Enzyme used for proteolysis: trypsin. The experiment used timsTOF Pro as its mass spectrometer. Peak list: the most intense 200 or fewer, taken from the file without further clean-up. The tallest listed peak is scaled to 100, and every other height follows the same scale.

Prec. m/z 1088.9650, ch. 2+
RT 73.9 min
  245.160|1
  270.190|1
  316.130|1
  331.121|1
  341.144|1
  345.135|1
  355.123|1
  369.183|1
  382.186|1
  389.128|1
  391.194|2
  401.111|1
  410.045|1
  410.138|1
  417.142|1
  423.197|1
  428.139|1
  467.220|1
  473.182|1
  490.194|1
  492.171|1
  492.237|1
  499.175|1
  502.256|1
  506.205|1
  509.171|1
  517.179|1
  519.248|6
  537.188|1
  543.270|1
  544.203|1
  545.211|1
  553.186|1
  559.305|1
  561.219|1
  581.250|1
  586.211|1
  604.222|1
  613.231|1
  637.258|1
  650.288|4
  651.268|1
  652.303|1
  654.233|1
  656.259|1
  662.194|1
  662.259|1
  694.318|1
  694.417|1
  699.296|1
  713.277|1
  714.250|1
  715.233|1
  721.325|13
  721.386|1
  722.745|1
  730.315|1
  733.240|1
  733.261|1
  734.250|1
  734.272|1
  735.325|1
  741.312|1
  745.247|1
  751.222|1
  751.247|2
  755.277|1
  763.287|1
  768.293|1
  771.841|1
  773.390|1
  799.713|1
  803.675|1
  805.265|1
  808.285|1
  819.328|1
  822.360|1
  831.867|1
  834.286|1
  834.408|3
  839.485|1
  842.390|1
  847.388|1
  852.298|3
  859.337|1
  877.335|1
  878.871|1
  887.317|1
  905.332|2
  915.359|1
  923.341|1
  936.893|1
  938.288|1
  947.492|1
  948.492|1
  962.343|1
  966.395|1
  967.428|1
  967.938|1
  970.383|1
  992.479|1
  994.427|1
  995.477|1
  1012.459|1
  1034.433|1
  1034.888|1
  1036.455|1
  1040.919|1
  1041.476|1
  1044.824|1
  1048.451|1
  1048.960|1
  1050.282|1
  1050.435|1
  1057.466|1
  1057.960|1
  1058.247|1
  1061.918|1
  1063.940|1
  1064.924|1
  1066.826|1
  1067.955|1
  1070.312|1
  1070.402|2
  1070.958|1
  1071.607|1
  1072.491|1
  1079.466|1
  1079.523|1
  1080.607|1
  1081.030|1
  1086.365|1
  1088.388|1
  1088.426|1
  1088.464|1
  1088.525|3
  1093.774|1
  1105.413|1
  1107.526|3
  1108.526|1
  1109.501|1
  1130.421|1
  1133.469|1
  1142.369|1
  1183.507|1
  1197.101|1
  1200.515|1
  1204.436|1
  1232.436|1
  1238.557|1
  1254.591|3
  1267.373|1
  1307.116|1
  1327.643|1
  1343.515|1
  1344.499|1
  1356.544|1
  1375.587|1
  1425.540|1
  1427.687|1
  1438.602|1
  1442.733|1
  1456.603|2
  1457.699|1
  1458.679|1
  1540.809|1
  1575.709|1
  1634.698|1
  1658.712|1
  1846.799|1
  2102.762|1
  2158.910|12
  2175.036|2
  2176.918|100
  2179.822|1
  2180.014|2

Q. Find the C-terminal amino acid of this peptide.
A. It is arginine (R).

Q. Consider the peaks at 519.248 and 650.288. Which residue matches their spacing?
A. Taking the difference yields 131.040, in agreement with methionine (M), residue mass 131.040.

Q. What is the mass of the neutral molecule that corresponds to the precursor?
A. Neutral mass: 2175.915 Da; formula: (m/z − 1.00728) × 2.

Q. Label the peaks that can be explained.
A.
* 391.19 = y3
* 519.25 = y4
* 650.29 = y5
* 721.33 = y6
* 834.41 = y7
* 947.49 = y8
* 1107.53 = y9
* 1254.59 = y10
* 1846.80 = y16
* 967.43 = y17 2+
* 331.12 = b4
* 604.22 = b7
* 751.25 = b8
* 852.30 = b9
* 923.34 = b10
* 1070.40 = b11
* 1343.52 = b13
* 1456.60 = b14
* 822.36 = y14-NH3 2+
* 428.14 = b5-H2O
* 499.18 = b6-H2O
* 586.21 = b7-H2O
* 733.24 = b8-H2O
* 834.29 = b9-H2O
* 859.34 = b10-CH4SO
* 905.33 = b10-H2O
* 2176.92 = p
* 345.14 = int QES
* 389.13 = int ADSD
* 948.49 = y8 iso1
* 1108.53 = y9 iso1

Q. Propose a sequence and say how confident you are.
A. GADSDASM[+15.9949]TAFC[+57.0215]LIAMQESR
How sure: 0.99
Next best: none in contention